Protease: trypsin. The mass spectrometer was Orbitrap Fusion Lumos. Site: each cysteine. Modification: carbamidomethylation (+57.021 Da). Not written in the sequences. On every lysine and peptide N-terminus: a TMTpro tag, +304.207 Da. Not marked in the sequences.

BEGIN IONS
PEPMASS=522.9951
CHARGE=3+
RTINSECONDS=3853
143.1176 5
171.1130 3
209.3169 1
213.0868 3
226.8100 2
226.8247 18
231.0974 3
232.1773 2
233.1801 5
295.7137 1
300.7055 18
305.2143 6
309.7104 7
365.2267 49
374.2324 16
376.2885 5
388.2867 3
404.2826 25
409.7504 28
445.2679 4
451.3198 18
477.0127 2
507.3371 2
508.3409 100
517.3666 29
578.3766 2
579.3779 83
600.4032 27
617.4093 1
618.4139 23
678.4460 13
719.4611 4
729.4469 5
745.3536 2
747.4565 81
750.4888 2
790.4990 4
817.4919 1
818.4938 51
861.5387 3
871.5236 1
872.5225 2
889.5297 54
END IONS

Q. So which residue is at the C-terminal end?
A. Lysine (K).

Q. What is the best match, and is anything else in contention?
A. VLTEAAVAGK [0.99]

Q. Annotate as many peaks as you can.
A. y2 = 508.3409, y3 = 579.3779, b4 = 747.4565, b6 = 889.5297, b5 = 818.4938, b2 = 517.3666, b3-H2O = 600.4032, b1 = 404.2826, b3 = 618.4139, y1 = 451.3198, y4 = 678.4460, intact tag = 305.2143, b4-H2O = 729.4469, int(AV-CO) = 143.1176, a1 = 376.2885, a5 = 790.4990, a4 = 719.4611, int(TE) = 231.0974, int(AV) = 171.1130, a6 = 861.5387, int(TE-H2O) = 213.0868, b6-H2O = 871.5236

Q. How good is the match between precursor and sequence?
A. The theoretical m/z is 522.9952, which gives an error of -0.2 ppm.

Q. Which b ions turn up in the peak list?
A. b1, b2, b3, b4, b5 and b6.

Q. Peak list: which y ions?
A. y1, y2, y3 and y4.